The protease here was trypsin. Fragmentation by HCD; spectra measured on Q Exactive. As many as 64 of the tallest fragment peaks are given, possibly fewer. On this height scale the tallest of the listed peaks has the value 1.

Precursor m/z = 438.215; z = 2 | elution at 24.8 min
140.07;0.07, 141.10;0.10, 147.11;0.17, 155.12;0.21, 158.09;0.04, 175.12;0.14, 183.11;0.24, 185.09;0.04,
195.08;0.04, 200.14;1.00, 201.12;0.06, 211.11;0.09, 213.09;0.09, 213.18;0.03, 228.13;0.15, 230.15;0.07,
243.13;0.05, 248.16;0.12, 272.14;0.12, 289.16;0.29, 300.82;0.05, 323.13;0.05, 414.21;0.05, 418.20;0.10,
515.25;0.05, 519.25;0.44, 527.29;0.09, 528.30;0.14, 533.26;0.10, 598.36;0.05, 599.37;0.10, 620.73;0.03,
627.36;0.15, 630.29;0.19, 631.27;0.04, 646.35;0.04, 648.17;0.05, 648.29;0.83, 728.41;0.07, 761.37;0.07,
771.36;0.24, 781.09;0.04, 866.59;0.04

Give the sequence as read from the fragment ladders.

The precursor has m/z 438.215 and charge 2+, which gives a neutral mass of 874.415 Da.

y series from the C-terminal end, starting value H2O + H+ (19.018):
y1 175.12: +156.10 = R
y2 289.16: +114.04 = N
y3 418.20: +129.04 = E
y4 519.25: +101.05 = T
y5 648.29: +129.04 = E
y6 761.37: +113.08 = L/I
Step from the final y ion to the whole peptide (MH+): 114.05 = N

matched_peptide = NLETENR; calculated_mass = 874.414 Da. Telling L from I takes more than these masses.

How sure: 99%
Fragment ions: 158.09 y1-NH3 | 175.12 y1 | 200.14 a2 | 211.11 b2-NH3 | 228.13 b2 | 243.13 internal LE | 272.14 y2-NH3 | 289.16 y2 | 418.20 y3 | 519.25 y4 | 630.29 y5-H2O | 631.27 y5-NH3 | 648.29 y5 | 761.37 y6